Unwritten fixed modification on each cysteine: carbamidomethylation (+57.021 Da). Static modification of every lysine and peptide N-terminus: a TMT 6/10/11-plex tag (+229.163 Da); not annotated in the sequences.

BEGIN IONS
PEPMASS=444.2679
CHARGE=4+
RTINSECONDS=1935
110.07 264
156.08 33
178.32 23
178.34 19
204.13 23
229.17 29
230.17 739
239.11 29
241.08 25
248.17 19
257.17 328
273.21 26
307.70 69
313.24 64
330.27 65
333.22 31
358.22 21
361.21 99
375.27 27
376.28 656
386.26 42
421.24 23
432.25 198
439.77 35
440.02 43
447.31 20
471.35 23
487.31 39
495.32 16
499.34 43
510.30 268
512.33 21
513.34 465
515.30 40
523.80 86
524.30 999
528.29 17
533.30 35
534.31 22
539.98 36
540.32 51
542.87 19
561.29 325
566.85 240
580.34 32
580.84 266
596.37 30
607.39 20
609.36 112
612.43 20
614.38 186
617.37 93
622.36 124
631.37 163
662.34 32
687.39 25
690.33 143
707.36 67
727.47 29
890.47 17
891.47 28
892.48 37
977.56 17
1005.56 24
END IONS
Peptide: MAEEKLTHK
Estimated confidence: high
Modifications: only the fixed ones
Chemical formula: C70[13C]12H139N16[15N]3O21S
Theoretical neutral mass: 1773.0427 Da
Precursor mass error: -0.1 ppm
Bond coverage: 8 of 8
Species: Homo sapiens
Stretches of unproven order: none
Identified fragments:
110.07	imm(H)
230.17	tag ion
239.11	TH internal
257.17	y2++
307.70	y3++
333.22	a1
361.21	b1
376.28	y1
432.25	b2
439.77	precursor-H2O++++
440.02	precursor-H2O++++ isotope
471.35	KL internal
487.31	EK internal
495.32	y2-H2O
513.34	y2
515.30	b5-H2O++
524.30	b5++
533.30	a3
542.87	y5++
561.29	b3
580.84	b6++
596.37	y3-H2O
607.39	y6++
614.38	y3
622.36	b7-H2O++
631.37	b7++
662.34	a4
687.39	AEEK internal
690.33	b4
727.47	y4

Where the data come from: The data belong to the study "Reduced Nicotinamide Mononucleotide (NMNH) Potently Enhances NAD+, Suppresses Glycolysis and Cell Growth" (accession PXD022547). Sample: Homo sapiens. The sample: material: cultured cells. The proteins had been digested by trypsin. How were the spectra acquired? On Orbitrap Fusion Lumos, using HCD.